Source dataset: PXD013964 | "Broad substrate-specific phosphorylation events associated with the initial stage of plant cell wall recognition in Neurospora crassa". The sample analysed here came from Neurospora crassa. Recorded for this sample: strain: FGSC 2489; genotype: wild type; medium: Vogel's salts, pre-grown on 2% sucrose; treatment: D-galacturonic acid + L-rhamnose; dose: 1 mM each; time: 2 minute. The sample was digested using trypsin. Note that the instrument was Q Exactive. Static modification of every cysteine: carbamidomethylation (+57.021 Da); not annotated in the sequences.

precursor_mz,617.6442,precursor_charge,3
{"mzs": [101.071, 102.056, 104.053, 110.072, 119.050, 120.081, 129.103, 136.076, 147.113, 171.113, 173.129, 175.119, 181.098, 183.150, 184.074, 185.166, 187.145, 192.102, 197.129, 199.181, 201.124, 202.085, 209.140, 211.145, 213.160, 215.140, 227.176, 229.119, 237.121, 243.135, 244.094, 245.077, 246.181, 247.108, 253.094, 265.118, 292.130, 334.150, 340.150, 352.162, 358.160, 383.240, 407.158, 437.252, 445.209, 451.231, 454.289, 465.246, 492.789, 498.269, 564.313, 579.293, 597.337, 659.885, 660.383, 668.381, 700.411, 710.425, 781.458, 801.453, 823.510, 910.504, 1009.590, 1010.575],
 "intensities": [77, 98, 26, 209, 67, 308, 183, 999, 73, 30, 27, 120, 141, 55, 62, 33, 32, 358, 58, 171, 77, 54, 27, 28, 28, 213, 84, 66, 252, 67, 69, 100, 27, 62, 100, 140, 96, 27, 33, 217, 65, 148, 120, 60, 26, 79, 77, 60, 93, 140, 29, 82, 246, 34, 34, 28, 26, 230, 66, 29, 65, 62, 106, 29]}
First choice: YTYQDLDELIVDHVK
Estimated confidence: 99%
Mods: none
Elemental formula: C84H127N19O28
Source protein: Transcription elongation factor spt-6 (spt-6, Q8NIV6)
Residues: 1279-1293
Order not fixed by the main ion series: Y1-T2, Y3-E8
Identified fragments: 101.071 immonium Q, 102.056 immonium E, 110.072 immonium H, 129.103 y(1)-H2O, 136.076 immonium Y, 147.113 y(1), 237.121 a(2), 246.181 y(2), 247.108 b(2)-H2O, 265.118 b(2), 340.150 internal-LDE-H2O, 352.162 internal-VDH, 358.160 internal-LDE, 383.240 y(3), 407.158 internal-YQD, 451.231 internal-VDHV, 465.246 internal-IVDH, 498.269 y(4), 597.337 y(5), 710.425 y(6), 823.510 y(7)